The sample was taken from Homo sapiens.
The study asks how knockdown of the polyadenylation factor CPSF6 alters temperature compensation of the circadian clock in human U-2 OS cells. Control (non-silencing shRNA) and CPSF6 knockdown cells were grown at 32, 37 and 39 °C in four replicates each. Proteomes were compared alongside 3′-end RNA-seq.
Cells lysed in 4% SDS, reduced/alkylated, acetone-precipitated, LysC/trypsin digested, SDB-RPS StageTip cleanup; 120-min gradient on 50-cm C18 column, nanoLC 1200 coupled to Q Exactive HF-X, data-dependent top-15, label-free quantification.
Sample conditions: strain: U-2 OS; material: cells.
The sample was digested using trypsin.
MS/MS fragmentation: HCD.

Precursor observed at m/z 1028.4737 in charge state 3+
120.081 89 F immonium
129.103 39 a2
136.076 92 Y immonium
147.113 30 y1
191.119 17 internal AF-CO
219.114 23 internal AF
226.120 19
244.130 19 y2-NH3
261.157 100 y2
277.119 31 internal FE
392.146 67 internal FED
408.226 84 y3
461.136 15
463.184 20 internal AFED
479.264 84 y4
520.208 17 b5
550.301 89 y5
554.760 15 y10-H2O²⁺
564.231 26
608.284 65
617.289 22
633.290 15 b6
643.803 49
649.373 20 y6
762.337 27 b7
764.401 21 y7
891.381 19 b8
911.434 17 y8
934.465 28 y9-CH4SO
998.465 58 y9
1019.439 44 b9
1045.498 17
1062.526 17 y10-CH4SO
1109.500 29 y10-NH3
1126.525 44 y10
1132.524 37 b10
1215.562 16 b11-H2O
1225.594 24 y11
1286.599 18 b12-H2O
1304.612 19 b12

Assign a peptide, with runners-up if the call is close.
VGTDM[+15.9949]LEEQITAFEDYVQSM[+15.9949]DVAAFNK
Estimated confidence: near certain
Next best: none

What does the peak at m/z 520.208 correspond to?
The identity of the m/z 520.208 peak is b5: the first 5 residues (VGTDM), charge 1+.